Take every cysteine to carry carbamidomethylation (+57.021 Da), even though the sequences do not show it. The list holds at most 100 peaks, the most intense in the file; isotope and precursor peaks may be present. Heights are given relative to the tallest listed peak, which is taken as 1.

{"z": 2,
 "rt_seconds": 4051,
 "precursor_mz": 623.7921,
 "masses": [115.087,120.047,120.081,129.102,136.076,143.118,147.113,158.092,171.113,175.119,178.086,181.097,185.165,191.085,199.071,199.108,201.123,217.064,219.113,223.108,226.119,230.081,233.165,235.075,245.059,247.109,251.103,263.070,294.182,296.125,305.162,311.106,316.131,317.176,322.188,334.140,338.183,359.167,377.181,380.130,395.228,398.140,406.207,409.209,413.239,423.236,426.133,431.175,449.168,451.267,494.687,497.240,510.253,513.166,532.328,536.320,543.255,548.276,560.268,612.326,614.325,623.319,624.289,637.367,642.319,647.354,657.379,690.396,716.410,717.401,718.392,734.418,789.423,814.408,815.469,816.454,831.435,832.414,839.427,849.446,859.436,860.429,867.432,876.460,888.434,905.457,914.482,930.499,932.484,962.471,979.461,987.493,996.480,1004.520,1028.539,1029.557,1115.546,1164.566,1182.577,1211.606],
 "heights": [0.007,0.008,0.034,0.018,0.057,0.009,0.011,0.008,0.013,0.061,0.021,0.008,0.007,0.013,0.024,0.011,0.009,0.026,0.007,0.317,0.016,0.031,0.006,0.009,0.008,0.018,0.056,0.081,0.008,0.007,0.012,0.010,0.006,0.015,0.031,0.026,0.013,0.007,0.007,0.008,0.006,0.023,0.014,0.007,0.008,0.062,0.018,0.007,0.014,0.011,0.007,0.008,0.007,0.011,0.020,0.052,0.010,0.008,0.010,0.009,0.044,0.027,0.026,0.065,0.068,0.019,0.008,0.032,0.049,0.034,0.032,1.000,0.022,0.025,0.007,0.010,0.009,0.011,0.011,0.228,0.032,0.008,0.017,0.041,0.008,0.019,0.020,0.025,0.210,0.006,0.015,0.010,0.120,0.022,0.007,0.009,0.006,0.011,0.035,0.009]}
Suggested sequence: SYM[+15.9949]DPTLTFR 99%
Mods: oxidation on M3
Share of listed intensity explained: 71%
Bonds covered: 8 of 9
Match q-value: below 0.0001
Precursor neutral mass: 1245.570 Da
Ion assignments:
immonium F 120.08
immonium Y 136.08
y1-NH3 158.09
int. PT-CO 171.11
y1 175.12
int. PT-H2O 181.10
int. PT 199.11
a2 223.11
int. M[+15.9949]D-CO 235.08
b2 251.10
int. M[+15.9949]D 263.07
y2-NH3 305.16
int. YM[+15.9949] 311.11
y2 322.19
b3-CH4SO 334.14
b3-H2O 380.13
b3 398.14
y3-NH3 406.21
int. PTLT 413.24
y3 423.24
int. YM[+15.9949]D 426.13
b4-CH4SO 449.17
b4 513.17
y4 536.32
y5 637.37
y6-H2O 716.41
y6 734.42
y7-H2O 831.44
y7-NH3 832.41
y7 849.45
y8-CH4SO 932.48
y8-NH3 979.46
y8 996.48
Likely co-fragmented peptide: DSRPSVPQQSAADIMLR (3+, m/z 624.32): b3 359.17, y4 532.33, b5 543.26, b6 642.32, y5 647.35, y6 718.39, b8 867.43, y8 876.46, y9 1004.52

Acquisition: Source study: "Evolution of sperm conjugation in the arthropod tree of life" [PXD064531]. Sample conditions: organism: Cuerna striata; material: spermatostyles (pooled from several males); extract: SDS-PAGE gel slice, in-gel tryptic digest; fraction: gel slice 3. The protein sample was treated with trypsin for digestion. Instrument for these spectra: Orbitrap Fusion Lumos.